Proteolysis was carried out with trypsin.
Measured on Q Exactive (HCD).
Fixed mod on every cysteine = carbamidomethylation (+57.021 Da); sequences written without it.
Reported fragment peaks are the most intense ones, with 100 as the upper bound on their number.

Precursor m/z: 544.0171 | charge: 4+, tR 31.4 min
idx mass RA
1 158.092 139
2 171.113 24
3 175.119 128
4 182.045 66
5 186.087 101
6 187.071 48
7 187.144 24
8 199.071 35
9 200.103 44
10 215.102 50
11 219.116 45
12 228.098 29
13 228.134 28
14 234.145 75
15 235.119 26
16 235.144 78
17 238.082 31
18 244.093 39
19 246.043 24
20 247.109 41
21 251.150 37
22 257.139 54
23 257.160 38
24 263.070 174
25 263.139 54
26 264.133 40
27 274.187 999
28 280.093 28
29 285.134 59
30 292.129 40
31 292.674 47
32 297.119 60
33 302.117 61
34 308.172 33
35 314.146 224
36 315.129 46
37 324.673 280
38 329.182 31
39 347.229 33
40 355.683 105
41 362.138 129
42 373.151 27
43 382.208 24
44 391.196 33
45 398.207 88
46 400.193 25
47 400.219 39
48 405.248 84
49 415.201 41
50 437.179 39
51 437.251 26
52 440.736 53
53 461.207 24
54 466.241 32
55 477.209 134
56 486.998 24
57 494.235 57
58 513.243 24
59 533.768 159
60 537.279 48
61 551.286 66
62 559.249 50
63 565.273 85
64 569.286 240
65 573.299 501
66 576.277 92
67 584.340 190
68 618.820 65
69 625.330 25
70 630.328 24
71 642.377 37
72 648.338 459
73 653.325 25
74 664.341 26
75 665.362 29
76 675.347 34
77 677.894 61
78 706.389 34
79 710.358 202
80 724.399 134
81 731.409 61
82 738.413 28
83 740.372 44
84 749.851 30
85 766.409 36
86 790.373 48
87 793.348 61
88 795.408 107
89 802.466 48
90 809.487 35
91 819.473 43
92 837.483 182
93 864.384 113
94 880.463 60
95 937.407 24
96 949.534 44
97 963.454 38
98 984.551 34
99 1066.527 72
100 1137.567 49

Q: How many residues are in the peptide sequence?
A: 20 residues long.

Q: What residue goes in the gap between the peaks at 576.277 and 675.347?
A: Gap 99.070: valine (V), residue mass 99.068.

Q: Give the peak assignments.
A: y2 at 274.187, y5 at 573.299, y11++ at 569.286, b3 at 314.146, y6 at 710.358, int(DM(ox)) at 263.070, y10++ at 533.768, a2 at 158.092, b4 at 477.209, int(VDM(ox)) at 362.138, y1 at 175.119, y6++ at 355.683, b2 at 186.087, b5 at 576.277, int(YV-CO) at 235.144, y10 at 1066.527, y12++ at 618.820, y8 at 880.463, b3-NH3 at 297.119, int(YV) at 263.139, y8++ at 440.736, b5-NH3 at 559.249, int(VD) at 215.102, y11 at 1137.567, int(GE) at 187.071, b7 at 790.373, int(AGEG) at 315.129, int(M(ox)V-CO) at 219.116, int(AQ) at 200.103, int(M(ox)V) at 247.109, int(QY) at 292.129, int(QY-CO) at 264.133, int(HPSD) at 437.179, int(GEG) at 244.093, y2-NH3 at 257.160, int(IH) at 251.150, b6 at 675.347, int(GIH) at 308.172, int(QYV) at 391.196, y14++ at 749.851, int(VAG) at 228.134, int(HP) at 235.119, int(VA) at 171.113, int(VVDM(ox)) at 461.207, b8 at 937.407

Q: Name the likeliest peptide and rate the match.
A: NAQYVVDM(ox)VAGEGIHPSDVR
Reliability: very strong, 99%

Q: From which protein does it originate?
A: Coenzyme F420 hydrogenase subunit alpha (frhA, P19496, Methanothermobacter thermautotrophicus), residues 136 to 155.

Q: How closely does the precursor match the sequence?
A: The expected m/z is 544.0140, making the error +5.7 ppm.

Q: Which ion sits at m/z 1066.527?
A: mz=1066.527; ion=y10; description=the last 10 residues (GEGIHPSDVR), charge 1+

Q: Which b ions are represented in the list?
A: b2, b3, b4, b5, b6, b7 and b8.